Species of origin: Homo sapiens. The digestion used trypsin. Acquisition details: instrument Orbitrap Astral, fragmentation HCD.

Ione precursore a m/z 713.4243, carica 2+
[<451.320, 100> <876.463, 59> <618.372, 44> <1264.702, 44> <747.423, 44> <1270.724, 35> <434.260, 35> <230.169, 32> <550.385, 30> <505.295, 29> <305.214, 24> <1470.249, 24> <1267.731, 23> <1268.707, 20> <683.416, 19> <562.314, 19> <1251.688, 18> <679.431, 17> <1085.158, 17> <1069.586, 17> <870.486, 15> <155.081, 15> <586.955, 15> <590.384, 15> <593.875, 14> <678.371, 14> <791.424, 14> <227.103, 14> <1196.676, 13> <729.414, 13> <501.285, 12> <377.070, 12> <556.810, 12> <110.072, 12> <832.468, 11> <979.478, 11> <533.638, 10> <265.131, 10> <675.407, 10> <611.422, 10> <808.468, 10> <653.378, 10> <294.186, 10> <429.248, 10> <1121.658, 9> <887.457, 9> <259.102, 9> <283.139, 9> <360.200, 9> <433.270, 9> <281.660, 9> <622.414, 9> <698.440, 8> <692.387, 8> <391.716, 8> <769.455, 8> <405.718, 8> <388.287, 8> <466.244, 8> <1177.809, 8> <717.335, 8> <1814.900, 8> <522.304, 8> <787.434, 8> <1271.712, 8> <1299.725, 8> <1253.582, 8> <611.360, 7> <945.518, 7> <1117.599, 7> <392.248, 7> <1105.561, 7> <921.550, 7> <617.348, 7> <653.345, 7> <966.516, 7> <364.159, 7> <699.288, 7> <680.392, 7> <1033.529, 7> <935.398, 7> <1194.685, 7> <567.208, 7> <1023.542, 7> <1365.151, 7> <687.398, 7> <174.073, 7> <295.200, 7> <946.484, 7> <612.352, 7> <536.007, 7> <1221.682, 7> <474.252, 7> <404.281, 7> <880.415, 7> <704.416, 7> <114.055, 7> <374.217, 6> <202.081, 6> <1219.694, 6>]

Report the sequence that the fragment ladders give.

The precursor's neutral mass is 1424.834 Da, given m/z 713.4243 and charge 2+.

y series from the C-terminal end, starting value H2O + H+ (19.018):
y1 451.320: +432.302 = K(+304.21)
y2 550.385: +99.065 = V
y3 679.431: +129.046 = E
y4 808.468: +129.037 = E
y5 921.550: +113.082 = L/I
Subtract the last y ion from the whole peptide (MH+): 504.29 = a gap, perhaps A + E, after taking off the terminal +304.21

b ladder (N-terminus first), start = proton (1.007):
b1 434.260: +433.253 = E with the terminal +304.21
b2 505.295: +71.035 = A
b3 618.372: +113.077 = L/I
b4 747.423: +129.051 = E
b5 876.463: +129.040 = E
From the final b ion to the whole peptide (MH+ minus water): 531.37 = a gap, perhaps K(+304.21) + V

[+304.2071]-EAIEEVK[+304.2071], calculated mass 1424.837 Da, is the peptide that was matched. The steps do not tell L from I, so the letters chosen there are not shown by the ladders.

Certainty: very high, 99%
Labelled peaks: 451.32 (y1) | 876.46 (b5) | 618.37 (b3) | 747.42 (b4) | 434.26 (b1) | 550.39 (y2) | 505.30 (b2) | 305.21 (intact tag) | 679.43 (y3) | 590.38 (a3) | 729.41 (b4-H2O) | 808.47 (y4) | 921.55 (y5) | 704.42 (precursor-H2O^2)